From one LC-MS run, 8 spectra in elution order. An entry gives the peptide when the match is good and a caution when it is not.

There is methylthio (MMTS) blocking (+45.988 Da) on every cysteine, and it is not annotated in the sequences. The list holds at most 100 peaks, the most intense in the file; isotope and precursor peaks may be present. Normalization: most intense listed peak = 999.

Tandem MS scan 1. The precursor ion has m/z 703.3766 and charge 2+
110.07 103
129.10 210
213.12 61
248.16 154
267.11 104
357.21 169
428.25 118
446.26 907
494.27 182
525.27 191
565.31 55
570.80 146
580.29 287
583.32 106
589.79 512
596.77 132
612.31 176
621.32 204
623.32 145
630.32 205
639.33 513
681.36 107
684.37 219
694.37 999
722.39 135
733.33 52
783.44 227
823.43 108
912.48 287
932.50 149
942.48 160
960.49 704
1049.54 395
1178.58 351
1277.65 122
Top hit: KVEHEVTHPTTK (near certain)
Mods: none | Intensity explained: 91%
Identified fragments:
110.07: imm H
129.10: y1-H2O
248.16: y2
267.11: internal-EH
357.21: b3
428.25: y4-H2O
446.26: y4
494.27: b4
525.27: y9++
565.31: y5-H2O
570.80: b10-H2O++
583.32: y5
589.79: y10++
621.32: b11-H2O++
623.32: b5
630.32: b11++
639.33: y11++
684.37: y6
694.37: parent-H2O++
722.39: b6
783.44: y7
823.43: b7
912.48: y8
932.50: a8
942.48: b8-H2O
960.49: b8
1049.54: y9
1178.58: y10
1277.65: y11

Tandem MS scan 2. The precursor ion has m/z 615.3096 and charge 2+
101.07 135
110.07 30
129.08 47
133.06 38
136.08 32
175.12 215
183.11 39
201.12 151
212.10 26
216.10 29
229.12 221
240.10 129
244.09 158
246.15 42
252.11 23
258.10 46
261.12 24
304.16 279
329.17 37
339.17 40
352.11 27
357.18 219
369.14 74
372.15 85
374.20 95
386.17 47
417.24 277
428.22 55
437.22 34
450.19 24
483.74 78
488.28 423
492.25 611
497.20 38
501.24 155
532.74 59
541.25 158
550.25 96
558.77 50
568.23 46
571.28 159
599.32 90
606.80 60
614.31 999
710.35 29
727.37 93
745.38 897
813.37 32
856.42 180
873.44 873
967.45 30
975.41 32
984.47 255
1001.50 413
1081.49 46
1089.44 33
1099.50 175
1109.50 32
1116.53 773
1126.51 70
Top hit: IDQQEQALER (near certain)
Mods: none | Intensity explained: 71%
Identified fragments:
101.07: imm Q
175.12: y1
201.12: a2
216.10: internal-DQ-CO
229.12: b2
244.09: internal-DQ
304.16: y2
339.17: b3-H2O
357.18: b3
386.17: internal-QQE
417.24: y3
428.22: y7-H2O++
437.22: y7++
488.28: y4
492.25: y8-H2O++
550.25: y9-NH3++
558.77: y9++
599.32: y5-NH3
606.80: parent-NH3++
727.37: y6-H2O
745.38: y6
813.37: b7
856.42: y7-NH3
873.44: y7
984.47: y8-NH3
1001.50: y8
1099.50: y9-NH3
1116.53: y9

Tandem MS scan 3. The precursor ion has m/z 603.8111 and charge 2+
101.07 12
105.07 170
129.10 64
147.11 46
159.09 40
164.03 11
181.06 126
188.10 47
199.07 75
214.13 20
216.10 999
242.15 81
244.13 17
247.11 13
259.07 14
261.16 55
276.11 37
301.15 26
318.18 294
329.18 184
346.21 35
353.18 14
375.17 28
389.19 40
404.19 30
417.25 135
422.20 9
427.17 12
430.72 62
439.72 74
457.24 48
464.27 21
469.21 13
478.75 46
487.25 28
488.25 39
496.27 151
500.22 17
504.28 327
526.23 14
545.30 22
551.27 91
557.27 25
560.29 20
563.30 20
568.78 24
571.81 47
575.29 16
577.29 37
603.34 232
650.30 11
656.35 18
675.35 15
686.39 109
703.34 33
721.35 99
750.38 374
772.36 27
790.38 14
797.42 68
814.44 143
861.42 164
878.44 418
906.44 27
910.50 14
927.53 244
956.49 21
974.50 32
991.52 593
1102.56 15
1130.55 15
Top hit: SQLQM[+15.9949]VSVGNK (near certain)
Mods: oxidation on M5 | Intensity explained: 76%
Identified fragments:
101.07: imm Q
147.11: y1
188.10: a2
199.07: b2-NH3
216.10: b2
242.15: internal-QL
244.13: y2-NH3
247.11: internal-M[+15.9949]V
261.16: y2
318.18: y3
329.18: b3
389.19: internal-LQM[+15.9949]
417.25: y4
430.72: y8-H2O++
439.72: y8++
457.24: b4
464.27: y9-CH4SO++
487.25: y5-NH3
488.25: internal-LQM[+15.9949]V
496.27: y9++
504.28: y5
560.29: y10++
571.81: parent-CH4SO++
675.35: a6
703.34: b6
750.38: y7
772.36: b7-H2O
790.38: b7
814.44: y8-CH4SO
861.42: y8-NH3
878.44: y8
927.53: y9-CH4SO
974.50: y9-NH3
991.52: y9
1102.56: y10-NH3

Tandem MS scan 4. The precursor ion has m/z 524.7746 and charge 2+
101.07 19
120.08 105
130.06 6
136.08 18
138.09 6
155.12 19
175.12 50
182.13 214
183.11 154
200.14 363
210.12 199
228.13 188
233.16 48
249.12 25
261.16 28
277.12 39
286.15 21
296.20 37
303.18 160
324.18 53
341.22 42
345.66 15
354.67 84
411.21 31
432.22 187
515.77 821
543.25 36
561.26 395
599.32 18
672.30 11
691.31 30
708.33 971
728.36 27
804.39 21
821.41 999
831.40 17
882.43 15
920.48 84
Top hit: LNIFEQER (toss-up) or NLIFQEER (long shot)
Identified fragments (top candidate):
101.07: imm Q
120.08: imm F
175.12: y1
200.14: a2
210.12: b2-H2O
228.13: b2
233.16: internal-IF-CO
249.12: internal-FE-CO
261.16: internal-IF
277.12: internal-FE
286.15: y2-H2O
341.22: b3
345.66: y5-H2O++
354.67: y5++
411.21: y6++
432.22: y3
515.77: parent-H2O++
543.25: y4-H2O
561.26: y4
599.32: b5-H2O
691.31: y5-NH3
708.33: y5
728.36: b6-NH3
804.39: y6-NH3
821.41: y6

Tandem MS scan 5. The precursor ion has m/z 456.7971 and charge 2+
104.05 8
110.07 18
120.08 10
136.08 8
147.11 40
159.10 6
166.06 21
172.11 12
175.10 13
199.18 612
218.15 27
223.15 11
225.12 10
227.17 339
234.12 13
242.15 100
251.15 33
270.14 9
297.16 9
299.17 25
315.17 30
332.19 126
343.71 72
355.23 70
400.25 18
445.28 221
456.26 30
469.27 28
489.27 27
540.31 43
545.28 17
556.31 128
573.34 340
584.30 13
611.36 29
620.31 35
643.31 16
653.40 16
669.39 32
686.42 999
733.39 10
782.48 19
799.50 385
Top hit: ILIQLNAK (very likely)
Mods: none | Intensity explained: 88%
Identified fragments:
199.18: a2
218.15: y2
227.17: b2
242.15: internal-IQ
299.17: internal-LNA
315.17: y3-NH3
332.19: y3
343.71: y6++
355.23: internal-LIQ
445.28: y4
556.31: y5-NH3
573.34: y5
669.39: y6-NH3
686.42: y6
782.48: y7-NH3
799.50: y7

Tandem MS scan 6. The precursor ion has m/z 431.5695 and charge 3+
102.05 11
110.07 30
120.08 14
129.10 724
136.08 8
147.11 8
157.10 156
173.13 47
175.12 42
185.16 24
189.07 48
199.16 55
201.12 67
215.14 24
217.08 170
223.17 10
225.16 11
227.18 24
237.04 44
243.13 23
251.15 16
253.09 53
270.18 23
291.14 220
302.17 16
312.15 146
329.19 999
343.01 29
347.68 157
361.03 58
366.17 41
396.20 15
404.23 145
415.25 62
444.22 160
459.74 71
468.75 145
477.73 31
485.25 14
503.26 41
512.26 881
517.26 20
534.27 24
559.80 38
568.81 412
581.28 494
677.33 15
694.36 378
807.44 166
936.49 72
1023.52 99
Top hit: GVISEIIHDPGR (near certain)
Mods: none | Intensity explained: 90%
Identified fragments:
102.05: imm E
110.07: imm H
129.10: a2
157.10: b2
175.12: y1
201.12: internal-IS
215.14: internal-EI-CO
217.08: internal-SE
227.18: internal-II
243.13: internal-EI
251.15: internal-IH
253.09: internal-HD
270.18: b3
291.14: y5++
329.19: y3
347.68: y6++
366.17: internal-IHD
404.23: y7++
444.22: y4
459.74: y8-H2O++
468.75: y8++
503.26: y9-H2O++
512.26: y9++
559.80: b11++
568.81: y10++
581.28: y5
677.33: y6-NH3
694.36: y6
807.44: y7
936.49: y8
1023.52: y9

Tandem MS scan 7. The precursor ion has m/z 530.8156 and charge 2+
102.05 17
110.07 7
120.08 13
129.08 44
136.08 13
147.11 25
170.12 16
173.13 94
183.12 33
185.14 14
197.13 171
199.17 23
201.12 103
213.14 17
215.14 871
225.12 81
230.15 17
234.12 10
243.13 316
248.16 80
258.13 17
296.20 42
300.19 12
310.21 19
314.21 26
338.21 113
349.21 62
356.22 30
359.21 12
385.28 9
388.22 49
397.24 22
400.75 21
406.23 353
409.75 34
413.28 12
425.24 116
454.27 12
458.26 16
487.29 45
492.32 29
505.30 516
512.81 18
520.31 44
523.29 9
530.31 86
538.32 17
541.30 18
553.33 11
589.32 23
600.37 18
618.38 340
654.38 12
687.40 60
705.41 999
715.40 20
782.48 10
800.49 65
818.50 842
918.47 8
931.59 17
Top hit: EILSIVGTTK (near certain)
Mods: none | Intensity explained: 88%
Identified fragments:
102.05: a1
147.11: y1
173.13: internal-LS-CO
201.12: internal-LS
215.14: a2
225.12: b2-H2O
230.15: y2-H2O
243.13: b2
248.16: y2
296.20: internal-ILS-H2O
300.19: internal-SIV
314.21: internal-ILS
338.21: b3-H2O
349.21: y3
356.22: b3
388.22: y4-H2O
400.75: y8-H2O++
406.23: y4
409.75: y8++
413.28: internal-LSIV
425.24: b4-H2O
487.29: y5-H2O
505.30: y5
538.32: b5-H2O
600.37: y6-H2O
618.38: y6
687.40: y7-H2O
705.41: y7
800.49: y8-H2O
818.50: y8
931.59: y9

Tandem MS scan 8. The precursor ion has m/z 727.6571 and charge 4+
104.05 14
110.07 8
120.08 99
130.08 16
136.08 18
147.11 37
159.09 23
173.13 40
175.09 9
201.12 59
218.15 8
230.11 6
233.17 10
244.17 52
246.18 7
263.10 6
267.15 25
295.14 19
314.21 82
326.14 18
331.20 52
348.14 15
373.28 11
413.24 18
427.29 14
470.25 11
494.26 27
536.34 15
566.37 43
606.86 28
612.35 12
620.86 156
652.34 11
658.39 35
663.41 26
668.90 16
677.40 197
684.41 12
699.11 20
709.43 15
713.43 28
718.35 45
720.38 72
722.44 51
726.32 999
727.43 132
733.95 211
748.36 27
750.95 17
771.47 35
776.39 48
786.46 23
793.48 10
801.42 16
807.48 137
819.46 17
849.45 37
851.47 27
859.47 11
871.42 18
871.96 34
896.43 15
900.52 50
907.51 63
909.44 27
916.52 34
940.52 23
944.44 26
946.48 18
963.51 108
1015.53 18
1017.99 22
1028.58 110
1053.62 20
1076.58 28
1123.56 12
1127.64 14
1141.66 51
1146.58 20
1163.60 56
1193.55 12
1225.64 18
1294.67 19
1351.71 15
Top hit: KFRPQLQTQLILFMSLNQNIYSPK (very likely)
Mods: none | Intensity explained: 32%
Identified fragments:
104.05: imm M
120.08: imm F
136.08: imm Y
147.11: y1
230.11: internal-QT
244.17: y2
331.20: y3
494.26: y4
612.35: b10-NH3++
620.86: b10++
668.90: b11-NH3++
677.40: b11++
733.95: b12++
807.48: b13++
849.45: y7
907.51: b15-H2O++
916.52: b15++
946.48: y8-NH3
1076.58: y9
1127.64: b9
1146.58: y10-NH3
1163.60: y10

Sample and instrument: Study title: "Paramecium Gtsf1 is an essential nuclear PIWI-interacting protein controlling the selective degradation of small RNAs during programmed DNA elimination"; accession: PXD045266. The specimen is from Paramecium triaurelia. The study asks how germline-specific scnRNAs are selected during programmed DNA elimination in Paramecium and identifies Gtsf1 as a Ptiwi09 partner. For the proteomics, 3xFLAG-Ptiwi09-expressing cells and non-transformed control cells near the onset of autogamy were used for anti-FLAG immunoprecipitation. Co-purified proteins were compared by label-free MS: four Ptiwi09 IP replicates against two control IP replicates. Sample details: strain: 51; material: whole cells; time: about 1.5 h before onset of autogamy; extract: anti-FLAG immunoprecipitation. Enzyme: trypsin. Source instrument: LTQ Orbitrap Elite.